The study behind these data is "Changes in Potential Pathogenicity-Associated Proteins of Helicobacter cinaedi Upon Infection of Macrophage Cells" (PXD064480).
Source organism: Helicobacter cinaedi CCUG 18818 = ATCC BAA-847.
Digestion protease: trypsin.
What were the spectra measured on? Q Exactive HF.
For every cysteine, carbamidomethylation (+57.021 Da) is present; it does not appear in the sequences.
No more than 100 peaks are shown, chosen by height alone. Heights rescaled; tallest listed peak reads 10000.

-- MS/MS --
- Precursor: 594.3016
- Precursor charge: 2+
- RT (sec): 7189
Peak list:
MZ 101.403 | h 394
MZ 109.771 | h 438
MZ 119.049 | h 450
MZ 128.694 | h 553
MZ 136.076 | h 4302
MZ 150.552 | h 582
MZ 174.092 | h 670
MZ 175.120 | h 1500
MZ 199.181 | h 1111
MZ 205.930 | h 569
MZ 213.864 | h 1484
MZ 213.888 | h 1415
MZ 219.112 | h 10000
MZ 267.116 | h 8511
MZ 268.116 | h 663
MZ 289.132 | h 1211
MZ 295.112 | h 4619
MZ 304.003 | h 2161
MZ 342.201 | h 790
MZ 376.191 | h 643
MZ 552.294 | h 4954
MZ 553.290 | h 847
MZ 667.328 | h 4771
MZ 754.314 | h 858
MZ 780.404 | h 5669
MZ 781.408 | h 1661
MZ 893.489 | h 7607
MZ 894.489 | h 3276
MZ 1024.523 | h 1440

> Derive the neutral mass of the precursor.
(m/z − 1.00728) × 2 = 1186.589 Da.

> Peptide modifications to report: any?
No, nothing to report.

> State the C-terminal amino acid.
R = arginine.

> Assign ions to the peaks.
m/z 175.120: y1 +R
m/z 552.294: y4 +FVM
m/z 667.328: y5 +D
m/z 780.404: y6 +L
m/z 893.489: y7 +L
m/z 1024.523: y8 +M
m/z 295.112: b2 +YM
m/z 289.132: y2-NH3
m/z 267.116: a2
m/z 342.201: int LLD
m/z 136.076: imm(Y)
m/z 781.408: y6 isotope
m/z 894.489: y7 isotope

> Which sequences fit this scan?
#1 YMLLDFVMR: 0.99